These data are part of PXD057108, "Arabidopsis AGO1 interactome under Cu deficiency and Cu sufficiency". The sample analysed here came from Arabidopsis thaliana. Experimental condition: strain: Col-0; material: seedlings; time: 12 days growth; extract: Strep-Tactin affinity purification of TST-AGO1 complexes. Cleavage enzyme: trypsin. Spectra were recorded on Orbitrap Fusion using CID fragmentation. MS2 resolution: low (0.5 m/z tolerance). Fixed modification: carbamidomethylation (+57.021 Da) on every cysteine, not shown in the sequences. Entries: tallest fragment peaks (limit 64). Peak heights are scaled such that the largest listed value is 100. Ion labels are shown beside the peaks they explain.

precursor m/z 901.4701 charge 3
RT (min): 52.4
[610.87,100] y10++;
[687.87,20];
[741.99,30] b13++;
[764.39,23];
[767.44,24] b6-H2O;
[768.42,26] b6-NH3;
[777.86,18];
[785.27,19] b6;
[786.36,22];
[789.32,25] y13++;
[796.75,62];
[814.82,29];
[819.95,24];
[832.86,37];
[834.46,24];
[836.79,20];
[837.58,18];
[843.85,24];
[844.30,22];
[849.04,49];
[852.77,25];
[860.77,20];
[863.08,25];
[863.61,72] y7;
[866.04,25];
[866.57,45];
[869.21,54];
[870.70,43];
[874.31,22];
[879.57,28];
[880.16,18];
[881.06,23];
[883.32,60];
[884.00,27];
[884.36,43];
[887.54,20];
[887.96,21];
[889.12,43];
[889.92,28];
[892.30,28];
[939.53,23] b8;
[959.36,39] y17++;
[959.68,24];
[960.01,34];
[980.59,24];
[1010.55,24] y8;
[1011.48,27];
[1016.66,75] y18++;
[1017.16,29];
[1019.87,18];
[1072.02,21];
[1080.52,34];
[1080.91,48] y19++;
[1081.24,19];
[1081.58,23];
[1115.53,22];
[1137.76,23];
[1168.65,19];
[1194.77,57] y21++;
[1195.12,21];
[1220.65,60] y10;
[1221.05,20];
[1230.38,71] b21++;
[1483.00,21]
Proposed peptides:
1. WQDIKNPGSVNQDPIFKQYSLPK (0.90)
Molecular formula: C124H188N32O36
Theoretical neutral mass: 2701.3864 Da
Precursor error: +0.8 ppm
Explained intensity: 34%
Cleavages seen: 10 of 22
Residues whose order the peaks leave open: W1-Q2, D3-I4, P7-G8, S9-V10, N11-D13, P14-I15, K17-L21, P22-K23